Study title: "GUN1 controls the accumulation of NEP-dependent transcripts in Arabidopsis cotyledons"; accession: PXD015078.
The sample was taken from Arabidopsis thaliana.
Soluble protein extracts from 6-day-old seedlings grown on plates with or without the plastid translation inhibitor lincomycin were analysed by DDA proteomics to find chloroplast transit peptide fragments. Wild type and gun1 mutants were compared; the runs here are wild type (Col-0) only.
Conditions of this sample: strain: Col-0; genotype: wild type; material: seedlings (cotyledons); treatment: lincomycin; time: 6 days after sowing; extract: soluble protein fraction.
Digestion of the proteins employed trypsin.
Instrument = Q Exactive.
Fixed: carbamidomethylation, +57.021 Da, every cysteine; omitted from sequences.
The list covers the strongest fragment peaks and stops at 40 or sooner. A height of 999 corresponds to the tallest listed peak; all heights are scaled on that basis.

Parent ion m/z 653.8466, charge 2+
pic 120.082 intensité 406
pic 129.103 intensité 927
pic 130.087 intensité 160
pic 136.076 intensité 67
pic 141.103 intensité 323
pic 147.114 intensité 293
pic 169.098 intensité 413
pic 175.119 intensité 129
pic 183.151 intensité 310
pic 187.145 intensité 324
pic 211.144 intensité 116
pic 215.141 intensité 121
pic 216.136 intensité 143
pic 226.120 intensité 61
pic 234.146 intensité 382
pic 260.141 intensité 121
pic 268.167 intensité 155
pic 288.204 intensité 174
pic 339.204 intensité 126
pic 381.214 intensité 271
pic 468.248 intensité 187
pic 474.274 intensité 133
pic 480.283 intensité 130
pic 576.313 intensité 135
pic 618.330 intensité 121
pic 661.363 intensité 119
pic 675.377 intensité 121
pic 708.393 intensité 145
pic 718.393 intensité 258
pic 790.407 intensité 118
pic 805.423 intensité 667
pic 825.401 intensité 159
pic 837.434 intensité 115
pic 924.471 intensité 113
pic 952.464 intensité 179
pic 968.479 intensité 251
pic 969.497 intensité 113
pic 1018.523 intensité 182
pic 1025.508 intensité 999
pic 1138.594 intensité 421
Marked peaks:
| m/z | ion |
|---|---|
| 175.119 | y1 +R |
| 288.204 | y2 +L |
| 661.363 | y5 +PFE |
| 718.393 | y6 +G |
| 805.423 | y7 +S |
| 968.479 | y8 +Y |
| 1025.508 | y9 +G |
| 1138.594 | y10 +L |
| 618.330 | y11^2 +P |
| 169.098 | b2 +AP |
| 339.204 | b4 +LG |
| 141.103 | a2 |
| 183.151 | internal-PL-CO |
| 211.144 | internal-PL |
| 268.167 | internal-PLG |
| 120.082 | F immonium |
| 136.076 | Y immonium |
Proposed peptide: APLGYSGPFELR
How sure: 99%
Also possible: none found
Chemical formula: C61H91N15O17 | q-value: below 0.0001 | Measured neutral mass: 1305.679 Da